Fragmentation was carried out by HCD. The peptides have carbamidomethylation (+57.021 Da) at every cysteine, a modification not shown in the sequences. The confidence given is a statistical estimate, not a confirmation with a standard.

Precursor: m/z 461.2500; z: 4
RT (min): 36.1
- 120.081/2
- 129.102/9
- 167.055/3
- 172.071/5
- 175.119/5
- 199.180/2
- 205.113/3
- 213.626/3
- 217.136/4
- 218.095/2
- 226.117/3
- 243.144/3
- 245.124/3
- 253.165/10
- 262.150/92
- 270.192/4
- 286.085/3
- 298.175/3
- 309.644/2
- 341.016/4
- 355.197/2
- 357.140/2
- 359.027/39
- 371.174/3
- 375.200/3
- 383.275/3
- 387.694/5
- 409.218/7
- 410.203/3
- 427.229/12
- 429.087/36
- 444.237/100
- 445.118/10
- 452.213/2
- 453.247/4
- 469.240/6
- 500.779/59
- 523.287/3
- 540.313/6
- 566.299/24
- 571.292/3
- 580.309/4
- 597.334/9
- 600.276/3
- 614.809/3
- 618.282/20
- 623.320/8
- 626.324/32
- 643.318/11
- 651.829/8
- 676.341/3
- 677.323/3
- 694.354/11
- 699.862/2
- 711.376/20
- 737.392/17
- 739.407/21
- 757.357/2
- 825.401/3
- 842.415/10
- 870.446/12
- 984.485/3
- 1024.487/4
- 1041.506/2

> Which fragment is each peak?
175.119 → y1
262.150 → y2
618.282 → y6
309.644 → y6^2+
387.694 → y7^2+
444.237 → y8^2+
500.779 → y9^2+
566.299 → y10^2+
623.320 → y11^2+
651.829 → y12^2+
243.144 → b2
427.229 → b4
540.313 → b5
597.334 → b6
711.376 → b7
842.415 → b8
245.124 → y2-17
600.276 → y6-18
757.357 → y7-17
870.446 → y8-17
614.809 → y11-17^2+
643.318 → y12-17^2+
699.862 → y13-17^2+
226.117 → b2-17
409.218 → b4-18
410.203 → b4-17
205.113 → b4-18^2+
523.287 → b5-17
580.309 → b6-17
694.354 → b7-17
172.071 → internal GN
270.192 → internal LR
298.175 → internal PSL
355.197 → internal PSLG
357.140 → internal PGSD
383.275 → internal ILR
469.240 → internal PSLGN

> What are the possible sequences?
1. KNPSLGNMILRPGSDSR 0.90

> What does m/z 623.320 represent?
The ion at m/z 623.320 is y11^2+, corresponding to the last 11 residues (NMILRPGSDSR), charge 2+.

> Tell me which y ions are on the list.
y1, y2, y6, y7, y8, y9, y10, y11 and y12.

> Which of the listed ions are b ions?
b2, b4, b5, b6, b7 and b8.